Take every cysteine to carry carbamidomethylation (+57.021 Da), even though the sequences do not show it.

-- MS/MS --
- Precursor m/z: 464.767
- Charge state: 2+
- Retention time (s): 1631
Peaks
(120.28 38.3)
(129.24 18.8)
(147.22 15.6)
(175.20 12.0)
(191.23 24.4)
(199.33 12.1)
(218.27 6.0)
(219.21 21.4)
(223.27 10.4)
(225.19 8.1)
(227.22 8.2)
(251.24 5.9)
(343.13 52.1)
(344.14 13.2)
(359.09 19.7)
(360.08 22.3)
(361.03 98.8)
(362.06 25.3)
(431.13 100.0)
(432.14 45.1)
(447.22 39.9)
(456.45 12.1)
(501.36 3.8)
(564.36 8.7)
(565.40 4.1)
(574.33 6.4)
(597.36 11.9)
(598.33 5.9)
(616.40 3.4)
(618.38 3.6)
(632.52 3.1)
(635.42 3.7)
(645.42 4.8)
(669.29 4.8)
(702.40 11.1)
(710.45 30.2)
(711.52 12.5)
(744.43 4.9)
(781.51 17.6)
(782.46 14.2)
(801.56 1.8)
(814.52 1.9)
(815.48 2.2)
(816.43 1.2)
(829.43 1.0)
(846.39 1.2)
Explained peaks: 129.24 y1-H2O; 147.22 y1; 191.23 a2; 218.27 y2; 219.21 b2; 597.36 y5; 598.33 b5; 710.45 y6; 781.51 y7
Suggested sequence: FALEHIAK [confident, 99%]
Mods: none
Elemental formula: C44H69N11O11
Theoretical neutral mass: 927.5178 Da
Backbone bonds with an ion: 6 of 7
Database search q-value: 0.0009

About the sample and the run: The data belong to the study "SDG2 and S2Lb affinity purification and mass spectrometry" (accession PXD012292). Sample origin: Arabidopsis thaliana. Anti-GFP or anti-MYC trap immunoprecipitation from 10-day-old seedlings in modified RIPA buffer; single SDS-PAGE gel slice, in-gel trypsin/LysC digestion; nanoLC C18 100-min gradient on Orbitrap Fusion, HCD MS/MS in ion trap. Conditions of this sample: material: seedlings; time: 10 days old. Peptides were generated by digestion with trypsin. Run on Orbitrap Fusion. MS2 resolution: low (0.5 m/z tolerance).